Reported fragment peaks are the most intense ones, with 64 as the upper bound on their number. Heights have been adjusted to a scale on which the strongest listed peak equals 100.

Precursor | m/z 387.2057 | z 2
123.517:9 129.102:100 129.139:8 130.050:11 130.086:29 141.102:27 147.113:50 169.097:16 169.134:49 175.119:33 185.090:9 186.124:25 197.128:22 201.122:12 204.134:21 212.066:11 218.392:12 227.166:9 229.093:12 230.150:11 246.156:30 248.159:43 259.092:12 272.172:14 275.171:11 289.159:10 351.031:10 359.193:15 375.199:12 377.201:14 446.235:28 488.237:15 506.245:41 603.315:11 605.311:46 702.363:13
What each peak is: [(147.11, "y1 +K"), (248.16, "y2 +T"), (377.20, "y3 +E"), (506.25, "y4 +E"), (605.31, "y5 +V"), (702.36, "y6 +P"), (169.10, "b2 +AP"), (129.10, "y1-H2O"), (130.09, "y1-NH3"), (230.15, "y2-H2O"), (359.19, "y3-H2O"), (488.24, "y4-H2O"), (141.10, "a2")]
Suggested sequence: APVEETK 99%
Formula: C33H56N8O13; Precursor mass error: +0.2 ppm; Bond coverage: 6 of 6; Peptide ends: one end was not made by the enzyme; Stretches of unproven order: none

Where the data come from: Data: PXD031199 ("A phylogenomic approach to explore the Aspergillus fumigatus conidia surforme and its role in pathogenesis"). Recorded for this sample: material: conidial surface peptides (trypsin shaving); medium: potato dextrose agar. Proteins were subjected to digestion with trypsin. Tandem mass spectra were obtained on Q Exactive HF.